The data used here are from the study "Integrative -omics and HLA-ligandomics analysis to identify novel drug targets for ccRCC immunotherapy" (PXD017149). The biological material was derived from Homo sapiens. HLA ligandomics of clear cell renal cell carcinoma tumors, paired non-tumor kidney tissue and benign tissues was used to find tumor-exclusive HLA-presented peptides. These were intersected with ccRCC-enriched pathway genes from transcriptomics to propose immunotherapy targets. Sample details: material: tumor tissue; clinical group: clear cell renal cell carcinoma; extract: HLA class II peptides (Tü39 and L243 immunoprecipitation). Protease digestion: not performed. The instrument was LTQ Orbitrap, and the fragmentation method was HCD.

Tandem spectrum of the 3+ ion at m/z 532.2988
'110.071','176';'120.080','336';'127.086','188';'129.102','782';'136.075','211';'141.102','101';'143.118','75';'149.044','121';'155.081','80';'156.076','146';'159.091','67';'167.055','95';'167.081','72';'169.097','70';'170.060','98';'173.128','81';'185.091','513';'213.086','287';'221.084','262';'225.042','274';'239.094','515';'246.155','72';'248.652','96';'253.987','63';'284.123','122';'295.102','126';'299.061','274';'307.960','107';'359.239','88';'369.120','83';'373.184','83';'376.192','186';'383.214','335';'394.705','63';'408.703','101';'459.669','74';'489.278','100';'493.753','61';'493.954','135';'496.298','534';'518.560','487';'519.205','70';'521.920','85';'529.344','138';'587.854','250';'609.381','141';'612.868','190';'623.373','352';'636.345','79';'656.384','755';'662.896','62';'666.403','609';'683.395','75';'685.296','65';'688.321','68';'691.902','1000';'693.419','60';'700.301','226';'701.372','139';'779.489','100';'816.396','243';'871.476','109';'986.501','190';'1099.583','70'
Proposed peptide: DPASFRAAIGLLARH, probability 99%
PTMs: none
Elemental formula: C71H115N23O19
Backbone bonds with an ion: 11 of 14
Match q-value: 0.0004
Protein: Adenine phosphoribosyltransferase (APRT, P07741)
Taxon: Homo sapiens
Assignments: 691.902 = y13 2+, 656.384 = y12 2+, 666.403 = y6, 496.298 = y4, 185.091 = a2, 120.080 = Imm-F, 383.214 = y3, 213.086 = b2, 816.396 = b8, 612.868 = y11 2+, 986.501 = b10, 110.071 = Imm-H, 156.076 = y1, 609.381 = y5, 493.954 = y14 3+, 284.123 = b3, 141.102 = internal-PA-CO, 408.703 = b8 2+, 779.489 = y7, 248.652 = y4 2+, 373.184 = b7 2+, 683.395 = y13-NH3 2+, 169.097 = internal-PA, 1099.583 = b11, 493.753 = b10 2+